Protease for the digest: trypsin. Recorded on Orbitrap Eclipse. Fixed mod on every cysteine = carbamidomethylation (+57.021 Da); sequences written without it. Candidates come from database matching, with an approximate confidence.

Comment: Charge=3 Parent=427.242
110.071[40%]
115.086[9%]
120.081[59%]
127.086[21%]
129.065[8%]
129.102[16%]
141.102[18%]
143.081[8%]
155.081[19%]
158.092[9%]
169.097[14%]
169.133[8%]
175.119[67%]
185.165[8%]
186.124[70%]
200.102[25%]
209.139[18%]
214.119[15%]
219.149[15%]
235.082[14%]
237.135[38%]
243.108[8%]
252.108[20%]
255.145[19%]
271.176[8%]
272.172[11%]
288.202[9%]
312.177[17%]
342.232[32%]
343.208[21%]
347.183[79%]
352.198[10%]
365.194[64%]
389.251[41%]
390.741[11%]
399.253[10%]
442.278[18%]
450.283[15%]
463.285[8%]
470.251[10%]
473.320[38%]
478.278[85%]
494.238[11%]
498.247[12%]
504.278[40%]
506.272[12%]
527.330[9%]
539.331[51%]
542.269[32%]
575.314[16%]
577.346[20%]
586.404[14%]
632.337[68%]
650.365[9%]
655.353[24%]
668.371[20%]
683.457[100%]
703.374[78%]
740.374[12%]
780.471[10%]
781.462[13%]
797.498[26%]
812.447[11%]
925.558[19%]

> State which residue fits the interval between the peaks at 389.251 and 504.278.
The residue matching the gap of 115.027 is aspartate (D), residue mass 115.027.

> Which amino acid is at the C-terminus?
Arginine, R.

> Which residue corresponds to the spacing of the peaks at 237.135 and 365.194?
A gap of 128.059 fits glutamine (Q), residue mass 128.059.

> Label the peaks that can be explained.
b4 at 478.278; b3-H2O at 347.183; y7 at 703.374; y3-H2O++ at 186.124; y6 at 632.337; y1 at 175.119; b3 at 365.194; y3 at 389.251; H immonium at 110.071; y4 at 504.278; b2 at 237.135; internal AGA at 200.102; b5 at 577.346; a2 at 209.139; y5 at 575.314; a4 at 450.283; y1-NH3 at 158.092; y2 at 288.202; internal AG at 129.065; y2-NH3 at 271.176

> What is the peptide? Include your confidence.
#1 HVQLVAGADTIR - confident
Likely also present: FVNHIEPVAPR, 3+, precursor 426.90. Ions: y2 at 272.172; y3 at 343.208; y4 at 442.278; b4 at 498.247; y5 at 539.331; y6 at 668.371; b6 at 740.374; y7 at 781.462